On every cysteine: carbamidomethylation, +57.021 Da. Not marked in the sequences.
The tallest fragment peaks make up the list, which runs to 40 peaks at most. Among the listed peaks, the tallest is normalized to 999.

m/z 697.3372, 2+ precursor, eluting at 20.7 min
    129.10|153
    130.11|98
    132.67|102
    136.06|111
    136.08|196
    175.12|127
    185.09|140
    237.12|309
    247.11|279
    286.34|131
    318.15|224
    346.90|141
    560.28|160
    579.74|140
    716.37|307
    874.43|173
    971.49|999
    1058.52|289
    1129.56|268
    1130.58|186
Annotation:
175.12	y1
560.28	y5
716.37	y7
874.43	y9
971.49	y10
1058.52	y11
1129.56	y12
247.11	b2-H2O
318.15	b3-H2O
237.12	a2
185.09	SP internal
136.08	imm. Y
Best hit: YTASPSAGVSSNPR - firm, 99%
Modifications: none
From protein: Alcohol dehydrogenase transcription factor Myb/SANT-like family protein (At2g44730, O80512)
Protein positions: 243-256
Organism: Arabidopsis thaliana

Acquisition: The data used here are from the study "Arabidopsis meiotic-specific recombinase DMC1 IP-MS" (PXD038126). In terms of species, the sample is from Arabidopsis thaliana. Sample details: treatment: anti-FLAG immunoprecipitation. Proteolysis was carried out with trypsin. The peptide ions were fragmented by HCD; the mass spectrometer was Orbitrap Fusion Lumos.